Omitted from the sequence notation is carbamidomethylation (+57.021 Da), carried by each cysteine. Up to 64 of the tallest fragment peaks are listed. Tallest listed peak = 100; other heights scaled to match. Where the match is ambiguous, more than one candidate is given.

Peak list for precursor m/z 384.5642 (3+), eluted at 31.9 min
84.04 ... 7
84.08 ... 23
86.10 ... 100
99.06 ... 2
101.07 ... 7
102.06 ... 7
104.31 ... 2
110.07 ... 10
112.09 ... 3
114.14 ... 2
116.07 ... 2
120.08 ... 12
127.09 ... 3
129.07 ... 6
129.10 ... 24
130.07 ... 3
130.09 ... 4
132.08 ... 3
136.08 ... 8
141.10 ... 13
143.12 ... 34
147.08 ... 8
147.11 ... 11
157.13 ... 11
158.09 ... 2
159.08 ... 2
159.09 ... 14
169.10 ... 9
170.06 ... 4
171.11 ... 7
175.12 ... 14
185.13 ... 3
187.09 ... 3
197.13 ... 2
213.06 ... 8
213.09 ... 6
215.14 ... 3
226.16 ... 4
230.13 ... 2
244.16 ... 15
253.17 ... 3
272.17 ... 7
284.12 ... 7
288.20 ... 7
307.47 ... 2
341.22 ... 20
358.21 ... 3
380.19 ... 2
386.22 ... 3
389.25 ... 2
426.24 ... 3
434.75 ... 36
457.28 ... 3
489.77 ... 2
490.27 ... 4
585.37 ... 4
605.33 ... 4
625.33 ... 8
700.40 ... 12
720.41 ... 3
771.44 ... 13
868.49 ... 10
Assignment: LGIPADKVNPK [0.99]
Mods: none
Formula: C52H90N14O15
Share of listed intensity explained: 61%
Cleavages seen: 9 of 10
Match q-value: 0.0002
Peak assignments:
* 84.08 = K-NH3 immonium
* 86.10 = L/I immonium
* 129.10 = y1-H2O
* 130.09 = y1-NH3
* 141.10 = int. PA-CO
* 143.12 = a2
* 147.11 = y1
* 169.10 = int. PA
* 171.11 = b2
* 226.16 = y2-H2O
* 244.16 = y2
* 284.12 = int. PAD
* 358.21 = y3
* 386.22 = y7 2+
* 426.24 = y8-NH3 2+
* 434.75 = y8 2+
* 457.28 = y4
* 585.37 = y5
* 625.33 = int. PADKVN
* 700.40 = y6
* 771.44 = y7
* 868.49 = y8

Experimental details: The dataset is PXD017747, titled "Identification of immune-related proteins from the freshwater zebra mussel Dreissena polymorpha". Taxon: Dreissena polymorpha. Proteolysis was carried out with trypsin. Data acquired on Q Exactive HF.